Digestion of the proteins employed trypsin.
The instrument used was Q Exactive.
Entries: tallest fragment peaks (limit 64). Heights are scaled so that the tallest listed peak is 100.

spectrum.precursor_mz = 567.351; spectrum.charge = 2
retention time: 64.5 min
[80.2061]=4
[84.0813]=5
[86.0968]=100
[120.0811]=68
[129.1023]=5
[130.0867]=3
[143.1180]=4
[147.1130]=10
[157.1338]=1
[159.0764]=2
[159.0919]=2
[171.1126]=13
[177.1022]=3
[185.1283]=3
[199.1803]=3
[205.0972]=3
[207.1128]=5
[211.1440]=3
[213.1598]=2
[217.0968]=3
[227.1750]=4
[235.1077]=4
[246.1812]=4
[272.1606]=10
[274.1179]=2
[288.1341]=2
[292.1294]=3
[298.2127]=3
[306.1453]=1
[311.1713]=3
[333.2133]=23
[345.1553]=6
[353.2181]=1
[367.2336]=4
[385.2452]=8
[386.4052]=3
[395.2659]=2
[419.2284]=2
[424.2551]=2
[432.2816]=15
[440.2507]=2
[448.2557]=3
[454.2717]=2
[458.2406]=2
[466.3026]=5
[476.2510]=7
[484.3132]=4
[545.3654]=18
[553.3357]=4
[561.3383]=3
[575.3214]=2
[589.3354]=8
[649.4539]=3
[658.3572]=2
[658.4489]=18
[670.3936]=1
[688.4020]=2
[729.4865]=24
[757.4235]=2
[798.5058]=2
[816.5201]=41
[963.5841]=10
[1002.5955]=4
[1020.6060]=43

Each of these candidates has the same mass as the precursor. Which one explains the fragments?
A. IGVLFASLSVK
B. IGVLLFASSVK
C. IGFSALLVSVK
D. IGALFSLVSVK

Pick C, IGFSALLVSVK. Matches (b and y ions) = 7 for A, 6 for B, 13 for C and 9 for D.

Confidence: 99%
Labelled peaks: [(86.0968, "imm. L/I"), (120.0811, "imm. F"), (1020.6060, "y10"), (816.5201, "y8"), (729.4865, "y7"), (333.2133, "y3"), (658.4489, "y6"), (545.3654, "y5"), (432.2816, "y4"), (171.1126, "b2"), (272.1606, "int(SAL)"), (147.1130, "y1"), (963.5841, "y9"), (385.2452, "int(SALL)"), (589.3354, "b6"), (476.2510, "b5"), (129.1023, "y1-H2O"), (84.0813, "imm. K-NH3"), (207.1128, "int(FS-CO)"), (143.1180, "a2"), (227.1750, "int(LL)"), (246.1812, "y2"), (235.1077, "int(FS)"), (1002.5955, "y10-H2O"), (217.0968, "int(FS-H2O)"), (177.1022, "int(GF-CO)"), (130.0867, "y1-NH3"), (298.2127, "int(ALL)"), (292.1294, "int(GFS)"), (185.1283, "int(AL)"), (561.3383, "a6"), (199.1803, "int(LL-CO)"), (448.2557, "a5"), (205.0972, "int(GF)"), (159.0764, "int(SA)"), (274.1179, "int(GFS-H2O)"), (213.1598, "int(LV)"), (458.2406, "b5-H2O"), (419.2284, "int(FSAL)"), (798.5058, "y8-H2O"), (288.1341, "int(FSA-H2O)"), (157.1338, "int(AL-CO)"), (306.1453, "int(FSA)")]